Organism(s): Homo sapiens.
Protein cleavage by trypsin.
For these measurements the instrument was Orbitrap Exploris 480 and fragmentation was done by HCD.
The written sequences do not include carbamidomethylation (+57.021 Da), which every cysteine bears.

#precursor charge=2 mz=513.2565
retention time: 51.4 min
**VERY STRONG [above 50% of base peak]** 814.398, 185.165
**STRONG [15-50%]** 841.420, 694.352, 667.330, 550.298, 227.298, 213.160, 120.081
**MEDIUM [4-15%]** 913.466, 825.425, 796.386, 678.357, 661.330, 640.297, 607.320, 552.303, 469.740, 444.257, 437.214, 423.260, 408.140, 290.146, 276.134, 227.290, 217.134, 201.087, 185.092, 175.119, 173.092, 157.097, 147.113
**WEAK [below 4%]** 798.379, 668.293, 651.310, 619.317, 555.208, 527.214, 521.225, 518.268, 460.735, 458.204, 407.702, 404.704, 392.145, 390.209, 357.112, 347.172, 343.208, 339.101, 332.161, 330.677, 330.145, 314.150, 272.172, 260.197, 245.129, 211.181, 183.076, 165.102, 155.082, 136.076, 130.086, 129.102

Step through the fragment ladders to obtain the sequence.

The precursor m/z of 513.2565 at charge 2+ translates to a neutral mass of 1024.498 Da.

y ladder as read from the C-terminus, with water plus a proton (19.018) as the base:
y1 175.119: +156.101 = R
y2 272.172: +97.053 = P
y3 343.208: +71.036 = A
y4 444.257: +101.049 = T
y5 607.320: +163.063 = Y
y6 694.352: +87.032 = S
y7 841.420: +147.068 = F
Taking the last y ion from MH+ leaves 184.09 = maybe P + S; order not shown

b-ion ladder, read starting at the N-terminus, from a single proton (1.007):
b2 185.092: +184.085 = maybe P + S; order not shown
b3 332.161: +147.069 = F

So far the sequence reads <184.085>FSYTAPR, with masses in place of the unread parts.

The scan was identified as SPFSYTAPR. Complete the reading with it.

- SP: calculated 184.085, observed 184.085
Calculated mass 1024.498 Da; observed 1024.498 Da.

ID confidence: very strong
Peaks accounted for:
| m/z | ion |
|---|---|
| 175.119 | y1 |
| 272.172 | y2 |
| 343.208 | y3 |
| 444.257 | y4 |
| 607.320 | y5 |
| 694.352 | y6 |
| 841.420 | y7 |
| 469.740 | y8^2 |
| 185.092 | b2 |
| 332.161 | b3 |
| 460.735 | y8-18^2 |
| 314.150 | b3-18 |
| 157.097 | a2 |
| 120.081 | immonium F |
| 136.076 | immonium Y |
Looks chimeric with: EAFQLFDR (2+, m/z 513.26): b2 201.087, y2 290.146, y3 437.214, y4 550.298, y5 678.357, y6 825.425